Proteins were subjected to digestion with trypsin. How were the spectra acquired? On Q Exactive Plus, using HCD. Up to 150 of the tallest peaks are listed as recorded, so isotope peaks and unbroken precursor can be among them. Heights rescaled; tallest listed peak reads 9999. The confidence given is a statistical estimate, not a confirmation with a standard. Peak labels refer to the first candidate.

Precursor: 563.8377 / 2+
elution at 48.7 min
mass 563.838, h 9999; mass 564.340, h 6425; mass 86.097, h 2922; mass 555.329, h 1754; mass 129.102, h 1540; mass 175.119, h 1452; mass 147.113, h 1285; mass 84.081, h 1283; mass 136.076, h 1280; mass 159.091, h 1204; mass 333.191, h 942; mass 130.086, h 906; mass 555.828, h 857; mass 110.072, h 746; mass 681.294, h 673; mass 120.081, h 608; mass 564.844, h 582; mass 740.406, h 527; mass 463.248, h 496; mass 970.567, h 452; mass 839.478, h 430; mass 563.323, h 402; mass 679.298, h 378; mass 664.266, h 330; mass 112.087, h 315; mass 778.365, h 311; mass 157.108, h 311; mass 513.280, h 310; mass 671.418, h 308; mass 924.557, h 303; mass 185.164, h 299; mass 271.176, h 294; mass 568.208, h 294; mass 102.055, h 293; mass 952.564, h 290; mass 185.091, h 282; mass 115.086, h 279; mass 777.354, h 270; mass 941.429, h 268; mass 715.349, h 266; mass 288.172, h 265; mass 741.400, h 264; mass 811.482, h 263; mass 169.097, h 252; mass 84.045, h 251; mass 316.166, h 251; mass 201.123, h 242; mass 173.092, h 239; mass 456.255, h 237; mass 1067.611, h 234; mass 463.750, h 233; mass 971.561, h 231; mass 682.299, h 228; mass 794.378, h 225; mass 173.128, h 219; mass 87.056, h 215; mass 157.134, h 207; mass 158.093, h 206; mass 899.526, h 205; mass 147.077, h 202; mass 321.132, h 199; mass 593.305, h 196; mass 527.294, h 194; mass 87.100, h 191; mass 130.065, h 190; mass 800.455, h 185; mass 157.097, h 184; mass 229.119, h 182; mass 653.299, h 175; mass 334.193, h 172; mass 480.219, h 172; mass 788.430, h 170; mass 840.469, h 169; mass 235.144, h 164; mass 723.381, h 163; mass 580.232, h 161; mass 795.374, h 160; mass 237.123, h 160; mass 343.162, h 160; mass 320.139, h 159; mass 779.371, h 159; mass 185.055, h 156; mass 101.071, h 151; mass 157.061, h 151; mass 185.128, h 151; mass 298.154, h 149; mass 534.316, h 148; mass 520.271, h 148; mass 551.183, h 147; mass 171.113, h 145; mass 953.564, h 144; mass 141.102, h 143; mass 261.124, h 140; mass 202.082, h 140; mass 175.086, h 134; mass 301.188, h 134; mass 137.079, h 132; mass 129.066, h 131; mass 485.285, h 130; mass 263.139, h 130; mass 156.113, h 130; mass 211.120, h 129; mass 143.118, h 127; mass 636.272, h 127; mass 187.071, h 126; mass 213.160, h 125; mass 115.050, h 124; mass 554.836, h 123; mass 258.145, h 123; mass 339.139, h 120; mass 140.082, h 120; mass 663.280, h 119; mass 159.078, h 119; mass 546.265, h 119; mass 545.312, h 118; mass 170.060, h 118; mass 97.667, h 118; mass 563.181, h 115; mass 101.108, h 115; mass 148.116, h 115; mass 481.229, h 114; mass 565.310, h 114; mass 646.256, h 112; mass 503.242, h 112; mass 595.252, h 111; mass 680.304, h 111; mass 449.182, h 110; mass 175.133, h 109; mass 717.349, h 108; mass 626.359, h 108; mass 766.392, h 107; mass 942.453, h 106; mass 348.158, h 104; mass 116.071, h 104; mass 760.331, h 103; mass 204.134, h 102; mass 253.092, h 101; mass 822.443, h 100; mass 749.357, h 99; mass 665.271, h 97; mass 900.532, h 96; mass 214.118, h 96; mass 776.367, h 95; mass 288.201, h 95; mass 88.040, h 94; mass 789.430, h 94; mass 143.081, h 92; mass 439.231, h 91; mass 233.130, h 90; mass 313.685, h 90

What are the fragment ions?
563.838: precursor++, 564.340: precursor++ isotope, 86.097: immonium L/I, 555.329: precursor-NH3++, 175.119: y1+, 555.828: precursor-NH3++ isotope, 564.844: precursor++ 2nd isotope, 740.406: b7+, 970.567: y9+, 839.478: b8+, 112.087: immonium R-NH3, 157.108: y1-H2O+, 671.418: y6+, 924.557: a9+, 271.176: y2-NH3+, 102.055: immonium E, 952.564: b9+, 811.482: a8+, 84.045: immonium E-H2O, 456.255: b4+, 971.561: y9+ isotope, 87.056: immonium N, 158.093: y1-NH3+, 899.526: y8+, 527.294: b5+, 87.100: immonium L/I isotope, 800.455: y7+, 723.381: b7-NH3+, 953.564: b9+ isotope, 211.120: b2-NH3+, 554.836: precursor-H2O++, 626.359: b6+, 822.443: b8-NH3+, 900.532: y8+ isotope, 288.201: y2+, 439.231: b4-NH3+, 313.685: b6++

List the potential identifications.
1. RAVEAVNVLR (confidence 0.99)

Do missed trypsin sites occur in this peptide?
Total missed: 1 (after R1).